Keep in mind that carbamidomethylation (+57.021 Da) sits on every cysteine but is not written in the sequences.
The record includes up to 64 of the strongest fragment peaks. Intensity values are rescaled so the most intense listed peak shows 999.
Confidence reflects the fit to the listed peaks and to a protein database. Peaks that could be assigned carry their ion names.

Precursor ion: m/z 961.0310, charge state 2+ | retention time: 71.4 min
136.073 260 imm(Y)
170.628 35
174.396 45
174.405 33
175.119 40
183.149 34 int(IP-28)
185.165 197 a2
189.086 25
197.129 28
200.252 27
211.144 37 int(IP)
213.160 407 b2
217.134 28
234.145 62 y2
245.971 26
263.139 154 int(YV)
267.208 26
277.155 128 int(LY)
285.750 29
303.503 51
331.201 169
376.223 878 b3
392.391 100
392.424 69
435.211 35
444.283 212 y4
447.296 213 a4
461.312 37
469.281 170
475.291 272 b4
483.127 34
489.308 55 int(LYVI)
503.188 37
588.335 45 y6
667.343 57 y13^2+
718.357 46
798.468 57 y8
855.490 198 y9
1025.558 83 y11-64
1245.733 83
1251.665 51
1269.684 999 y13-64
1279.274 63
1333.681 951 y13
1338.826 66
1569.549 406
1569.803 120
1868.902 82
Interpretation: VLYVIPFSM(+15.99)GPIGSPLSK (99%)
Modifications: oxidation on M9
Molecular formula: C91H145N19O24S
Precursor error: +2.3 ppm
Share of listed intensity explained: 73%
Bond coverage: 9 of 17
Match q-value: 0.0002
Order not shown by the fragments: V1-L2, P6-M9, P11-I12, G13-S14, P15-L16, S17-K18

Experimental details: In terms of species, the sample is from Schistosoma mansoni. The sample: material: esophageal fragment; time: adult, 45 days after mouse infection. Protease used: trypsin.